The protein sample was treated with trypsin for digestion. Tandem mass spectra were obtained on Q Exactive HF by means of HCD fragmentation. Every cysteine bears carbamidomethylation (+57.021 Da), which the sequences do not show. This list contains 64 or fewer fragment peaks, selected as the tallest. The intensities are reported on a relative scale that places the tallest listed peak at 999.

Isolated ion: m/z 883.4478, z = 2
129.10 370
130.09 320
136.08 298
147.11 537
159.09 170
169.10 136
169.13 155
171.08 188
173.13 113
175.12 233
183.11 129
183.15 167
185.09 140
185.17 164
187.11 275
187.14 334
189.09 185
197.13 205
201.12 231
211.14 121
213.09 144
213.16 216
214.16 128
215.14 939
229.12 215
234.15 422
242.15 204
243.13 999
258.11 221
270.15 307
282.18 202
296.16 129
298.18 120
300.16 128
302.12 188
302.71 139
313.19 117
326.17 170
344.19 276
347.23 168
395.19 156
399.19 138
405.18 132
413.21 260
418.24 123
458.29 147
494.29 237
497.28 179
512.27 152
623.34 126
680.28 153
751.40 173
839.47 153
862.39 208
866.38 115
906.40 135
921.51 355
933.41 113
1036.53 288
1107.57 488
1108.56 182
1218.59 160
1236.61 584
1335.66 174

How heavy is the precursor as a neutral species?
The neutral mass is 1764.881 Da, from (m/z − 1.00728) × 2.

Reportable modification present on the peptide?
None.

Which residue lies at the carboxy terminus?
Lysine, i.e. K.

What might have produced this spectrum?
LETSVEADGLQEFISK
Assignment confidence: 99%

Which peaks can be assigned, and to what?
y1-H2O at 129.10, y1-NH3 at 130.09, y1 at 147.11, int SV-H2O at 169.10, int TS-H2O at 171.08, int IS-CO at 173.13, int IS-H2O at 183.11, int SV at 187.11, int TS at 189.09, int IS at 201.12, int LQ-CO at 214.16, a2 at 215.14, int VE at 229.12, y2 at 234.15, int LQ at 242.15, b2 at 243.13, int QE at 258.11, int VEA at 300.16, b3-H2O at 326.17, b3 at 344.19, y3 at 347.23, int QEF at 405.18, b4-H2O at 413.21, y4 at 494.29, b5-H2O at 512.27, y5 at 623.34, y6 at 751.40, y8 at 921.51, y9 at 1036.53, y10 at 1107.57, y11-H2O at 1218.59, y11 at 1236.61, y12 at 1335.66

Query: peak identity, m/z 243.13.
The peak at m/z 243.13 comes from b2, that is, the first 2 residues (LE), charge 1+.